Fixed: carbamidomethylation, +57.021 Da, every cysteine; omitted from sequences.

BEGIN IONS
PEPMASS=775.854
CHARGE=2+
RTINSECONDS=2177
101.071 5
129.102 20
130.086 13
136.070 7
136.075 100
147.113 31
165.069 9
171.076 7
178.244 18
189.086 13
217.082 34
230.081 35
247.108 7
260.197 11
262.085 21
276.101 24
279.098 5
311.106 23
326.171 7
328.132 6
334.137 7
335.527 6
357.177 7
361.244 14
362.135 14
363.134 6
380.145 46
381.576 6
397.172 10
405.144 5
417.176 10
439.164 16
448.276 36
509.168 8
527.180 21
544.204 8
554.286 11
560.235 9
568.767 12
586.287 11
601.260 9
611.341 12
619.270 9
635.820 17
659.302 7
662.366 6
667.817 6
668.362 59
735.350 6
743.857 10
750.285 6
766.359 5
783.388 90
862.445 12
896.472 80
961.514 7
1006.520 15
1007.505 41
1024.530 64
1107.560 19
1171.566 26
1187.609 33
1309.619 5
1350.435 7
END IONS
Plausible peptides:
1. TDYM(+15.99)QLN(+0.98)GYSTIK (very high)
Molecular formula: C67H103N15O25S
Theoretical neutral mass: 1549.6970 Da
Share of listed intensity explained: 76%
Cleavages seen: 11 of 12
Measured neutral mass: 1549.693 Da
Residues whose order the peaks leave open: T1-D2
Marked peaks: 147.113 is y_1+, 260.197 is y_2+, 361.244 is y_3+, 448.276 is y_4+, 611.341 is y_5+, 668.362 is y_6+, 783.388 is y_7+, 896.472 is y_8+, 1024.530 is y_9+, 1171.566 is y_10+, 586.287 is y_10++, 667.817 is y_11++, 217.082 is b_2+, 380.145 is b_3+, 527.180 is b_4+, 129.102 is y_1-H2O+, 130.086 is y_1-NH3+, 326.171 is y_6-NH3++, 766.359 is y_7-NH3+, 1006.520 is y_9-H2O+, 1007.505 is y_9-NH3+, 1107.560 is y_10-CH4SO+, 554.286 is y_10-CH4SO++, 635.820 is y_11-CH4SO++, 659.302 is y_11-NH3++, 362.135 is b_3-H2O+, 509.168 is b_4-H2O+, 189.086 is a_2+, 743.857 is prec-CH4SO++, 276.101 is M(+15.99)Q internal, 279.098 is DY internal, 311.106 is YM(+15.99) internal, 357.177 is QLN(+0.98) internal, 439.164 is YM(+15.99)Q internal, 101.071 is imm Q, 136.075 is imm Y

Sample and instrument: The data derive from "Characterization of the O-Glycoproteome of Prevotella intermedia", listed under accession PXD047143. The analysed material came from Prevotella intermedia ATCC 25611 = DSM 20706. The sample: strain: ATCC 25611. The protein sample was treated with trypsin for digestion. The experiment used Orbitrap Fusion Lumos as its mass spectrometer.